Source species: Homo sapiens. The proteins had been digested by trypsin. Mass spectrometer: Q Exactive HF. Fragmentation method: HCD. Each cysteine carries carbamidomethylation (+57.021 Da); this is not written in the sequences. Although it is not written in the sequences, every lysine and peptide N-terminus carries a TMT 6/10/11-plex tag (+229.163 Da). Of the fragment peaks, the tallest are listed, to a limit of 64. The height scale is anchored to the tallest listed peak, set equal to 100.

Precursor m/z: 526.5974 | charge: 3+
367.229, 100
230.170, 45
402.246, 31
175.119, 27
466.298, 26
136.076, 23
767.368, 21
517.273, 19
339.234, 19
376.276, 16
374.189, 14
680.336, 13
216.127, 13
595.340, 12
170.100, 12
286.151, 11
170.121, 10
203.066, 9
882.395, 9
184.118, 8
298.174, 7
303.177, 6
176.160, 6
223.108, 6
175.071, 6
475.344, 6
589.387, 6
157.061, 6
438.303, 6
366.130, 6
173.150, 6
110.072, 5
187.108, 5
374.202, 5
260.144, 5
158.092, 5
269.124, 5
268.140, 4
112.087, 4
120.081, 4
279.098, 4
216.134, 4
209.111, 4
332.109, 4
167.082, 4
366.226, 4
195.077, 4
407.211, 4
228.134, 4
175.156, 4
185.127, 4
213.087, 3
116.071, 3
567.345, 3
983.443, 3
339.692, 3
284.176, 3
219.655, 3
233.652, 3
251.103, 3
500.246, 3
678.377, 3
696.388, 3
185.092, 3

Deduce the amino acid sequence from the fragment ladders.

The precursor, m/z 526.5974 with charge state 3+, has neutral mass 1576.770 Da.

From the C-terminus, the y series, with water plus one proton (19.018) as its origin:
y1 175.119: +156.101 = R
y2 303.177: +128.058 = Q
y3 402.246: +99.069 = V
y4 517.273: +115.027 = D
y5 680.336: +163.063 = Y
y6 767.368: +87.032 = S
y7 882.395: +115.027 = a gap consistent with D
y8 983.443: +101.048 = T
Going from the last y ion to the whole peptide (MH+): 594.33 = an open gap

With a proton (1.007) as the starting point, the b ladder from the N-terminus reads:
b1 367.229: +366.222 = H with the terminal +229.16
b2 466.298: +99.069 = V
b3 595.340: +129.042 = E
b4 696.388: +101.048 = T

From these steps alone: HVET[115.027 Da]SYDVQR.

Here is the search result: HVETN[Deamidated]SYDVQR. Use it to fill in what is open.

115.027: N[Deamidated], 115.027 by calculation
Peptide mass: 1576.768 Da (calculated).

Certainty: very strong
What each peak is: 367.229: b1 | 230.170: whole tag | 402.246: y3 | 175.119: y1 | 466.298: b2 | 136.076: imm. Y | 767.368: y6 | 517.273: y4 | 339.234: a1 | 680.336: y5 | 595.340: b3 | 286.151: y2-NH3 | 203.066: internal-N[Deamidated]S | 882.395: y7 | 184.118: b1²⁺ | 298.174: b3²⁺ | 303.177: y2 | 223.108: internal-SY-CO | 175.071: internal-N[Deamidated]S-CO | 438.303: a2 | 366.130: internal-N[Deamidated]SY | 110.072: imm. H | 158.092: y1-NH3 | 112.087: imm. R-NH3 | 279.098: internal-YD | 228.134: internal-VQ | 567.345: a3 | 983.443: y8 | 339.692: b4-H2O²⁺ | 233.652: b2²⁺ | 251.103: internal-SY | 500.246: y4-NH3 | 678.377: b4-H2O | 696.388: b4